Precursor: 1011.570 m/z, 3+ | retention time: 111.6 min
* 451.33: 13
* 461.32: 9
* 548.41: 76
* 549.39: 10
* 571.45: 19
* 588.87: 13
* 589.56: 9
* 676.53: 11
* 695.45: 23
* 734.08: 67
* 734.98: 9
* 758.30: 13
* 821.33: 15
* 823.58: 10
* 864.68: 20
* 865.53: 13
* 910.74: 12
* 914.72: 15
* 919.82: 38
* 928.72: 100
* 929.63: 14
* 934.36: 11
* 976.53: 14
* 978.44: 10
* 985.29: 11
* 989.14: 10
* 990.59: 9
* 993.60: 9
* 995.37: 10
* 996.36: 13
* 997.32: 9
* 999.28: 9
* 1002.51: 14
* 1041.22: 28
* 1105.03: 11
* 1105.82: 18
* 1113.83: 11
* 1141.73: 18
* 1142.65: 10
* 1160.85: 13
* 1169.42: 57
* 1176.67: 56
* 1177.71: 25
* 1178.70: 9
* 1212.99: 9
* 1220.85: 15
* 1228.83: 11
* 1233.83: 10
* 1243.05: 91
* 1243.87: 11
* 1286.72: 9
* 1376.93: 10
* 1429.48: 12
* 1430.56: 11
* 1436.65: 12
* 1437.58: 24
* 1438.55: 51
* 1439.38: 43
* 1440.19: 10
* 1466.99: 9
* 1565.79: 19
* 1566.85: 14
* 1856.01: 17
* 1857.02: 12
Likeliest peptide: [+304.2071]-GVFTK[+304.2071]PIDSSSQPQQQFPK[+304.2071] with an M+1 precursor
Match confidence: 50%
Close rivals: [+304.2071]-GVFTK[+304.2071]PIDSSSQ[+0.9840]PQQQFPK[+304.2071] - 25%; [+304.2071]-GVFTK[+304.2071]PIDSSSQPQQ[+0.9840]QFPK[+304.2071] - 10%
Precursor neutral mass: 3031.688 Da (M+1 peak)
Labelled peaks under the best match:
y1 451.33
b2 461.32
y2 548.41
y2 M+1 549.39
b5(2+) 571.45
y7(2+) 588.87
b7(2+) 676.53
y3 695.45
b8(2+) 734.08
b10(2+) 821.33
y4 823.58
b11(2+) 864.68
b12(2+) 928.72
b14(2+) 1041.22
b15(2+) 1105.03
b5 1141.73
b5 M+1 1142.65
b16(2+) 1169.42
y7 1176.67
y7 M+1 1177.71
y16(2+) 1212.99
b6-18 1220.85
b17-18(2+) 1233.83
b17(2+) 1243.05
b8 1466.99
y11 1565.79
y11 M+1 1566.85
b12 1856.01
b12 M+1 1857.02

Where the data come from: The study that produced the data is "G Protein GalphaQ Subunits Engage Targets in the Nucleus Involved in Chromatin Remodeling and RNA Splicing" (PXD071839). The sample was sourced from Homo sapiens. Conditions of this sample: strain: HEK293A; material: cells; extract: streptavidin pulldown of biotinylated proteins; multiplexed conditions: Galphaq(Q209L)-TurboID, Galphaq(wild type)-TurboID, TurboID-CaaX control. The digesting enzyme was trypsin. Data were collected with CID fragmentation on Orbitrap Fusion. Low-resolution MS/MS; allow 0.5 m/z on fragment masses.